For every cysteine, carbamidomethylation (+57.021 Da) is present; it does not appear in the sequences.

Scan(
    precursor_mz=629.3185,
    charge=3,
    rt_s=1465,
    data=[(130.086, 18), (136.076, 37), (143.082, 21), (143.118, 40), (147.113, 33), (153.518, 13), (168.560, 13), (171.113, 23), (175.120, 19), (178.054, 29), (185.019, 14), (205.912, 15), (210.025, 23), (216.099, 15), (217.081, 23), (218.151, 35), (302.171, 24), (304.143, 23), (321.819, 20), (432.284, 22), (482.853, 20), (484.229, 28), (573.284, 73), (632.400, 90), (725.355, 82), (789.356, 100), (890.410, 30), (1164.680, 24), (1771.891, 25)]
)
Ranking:
- M[Oxidation]RPTATDTNSYSITIAK 0.99
PTMs: oxidation on M1; Elemental formula: C79H132N22O29S; Mass error: +4.5 ppm; Intensity explained: 68%; Bonds covered: 8 of 16; Order taken from the database: M1-R2, P3-A5, T6-D7, N9-Y11, S12-I13, T14-I15
Identified fragments: 789.356 = b7; 632.400 = y6; 725.355 = b7-CH4SO; 573.284 = b5; 136.076 = immonium Y; 218.151 = y2; 147.113 = y1; 890.410 = b8; 484.229 = b4-H2O; 302.171 = int(SIT); 304.143 = b2; 217.081 = int(TD); 432.284 = y4; 130.086 = y1-NH3; 216.099 = int(TN)

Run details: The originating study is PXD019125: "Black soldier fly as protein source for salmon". Material from Salmo salar was analysed. The proteins had been digested by trypsin. Note that the data were acquired on Q Exactive with HCD fragmentation.